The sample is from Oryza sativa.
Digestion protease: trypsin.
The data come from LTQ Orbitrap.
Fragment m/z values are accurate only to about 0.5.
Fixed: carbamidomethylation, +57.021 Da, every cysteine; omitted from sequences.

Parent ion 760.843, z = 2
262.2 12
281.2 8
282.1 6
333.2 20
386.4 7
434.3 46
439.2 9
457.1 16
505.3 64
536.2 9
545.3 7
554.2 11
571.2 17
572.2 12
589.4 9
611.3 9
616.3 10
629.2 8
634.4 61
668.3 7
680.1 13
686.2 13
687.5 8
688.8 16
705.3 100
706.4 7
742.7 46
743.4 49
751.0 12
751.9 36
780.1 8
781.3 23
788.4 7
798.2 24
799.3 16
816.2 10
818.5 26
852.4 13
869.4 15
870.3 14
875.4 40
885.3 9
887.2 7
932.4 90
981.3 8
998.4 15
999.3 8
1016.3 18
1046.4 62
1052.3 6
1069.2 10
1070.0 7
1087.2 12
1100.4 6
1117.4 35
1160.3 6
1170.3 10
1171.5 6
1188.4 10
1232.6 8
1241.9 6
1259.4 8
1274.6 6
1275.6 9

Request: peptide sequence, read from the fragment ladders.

For the precursor at m/z 760.843 in charge state 2+, the neutral mass is 1519.671 Da.

y ladder, starting at 19.018 for water plus a proton, read from the C-terminus:
y2 262.2: +243.2 = possibly D + K/Q, or E + N, or G + W, or R + S
y3 333.2: +71.0 = A
y4 434.3: +101.1 = T
y5 505.3: +71.0 = A
y6 634.4: +129.1 = E
y7 705.3: +70.9 = A
y8 818.5: +113.2 = L/I
y9 875.4: +56.9 = G
y10 932.4: +57.0 = G
y11 1046.4: +114.0 = N
y12 1117.4: +71.0 = A
y13 1232.6: +115.2 = D
From the last y ion to the whole peptide (MH+): 288.1 = possibly C(+57.02) + K/Q

b-ion ladder, read starting at the N-terminus, from a single proton (1.007):
b? 589.4: +588.4 = an open gap
b? 816.2: +226.8 = possibly A + R, or K/Q + V, or L/I + N
b? 887.2: +71.0 = A
b? 1016.3: +129.1 = E
b? 1188.4: +172.1 = possibly A + T, or D + G
b? 1259.4: +71.0 = A
What is left from the last b ion to MH+ less water: 243.3 = possibly D + K/Q, or E + N, or G + W, or R + S

Combined: [288.1 Da]DANGGLAEATA[243.2 Da]. These steps give only the mass of each gap. Any L could be I.

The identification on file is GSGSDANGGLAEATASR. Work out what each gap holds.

GSGS weighs 288.107, for the gap of 288.1.
SR weighs 243.133, for the gap of 243.2.
The whole peptide comes to 1519.686 Da, against 1519.671 measured.

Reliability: 99%
Assignments: 262.2 (y_2), 333.2 (y_3), 386.4 (b_5-H2O), 434.3 (y_4), 457.1 (b_6-H2O), 505.3 (y_5), 571.2 (b_7-H2O), 589.4 (b_7), 616.3 (y_6-H2O), 629.2 (b_8-NH3), 634.4 (y_6), 686.2 (b_9-NH3), 688.8 (y_15++), 705.3 (y_7), 706.4 (y_7 iso1), 751.9 (precursor-H2O++), 788.4 (a_10), 798.2 (b_10-H2O), 816.2 (b_10), 818.5 (y_8), 869.4 (b_11-H2O), 875.4 (y_9), 887.2 (b_11), 932.4 (y_10), 998.4 (b_12-H2O), 1016.3 (b_12), 1046.4 (y_11), 1100.4 (y_12-NH3), 1117.4 (y_12), 1170.3 (b_14-H2O), 1188.4 (b_14), 1232.6 (y_13), 1259.4 (b_15)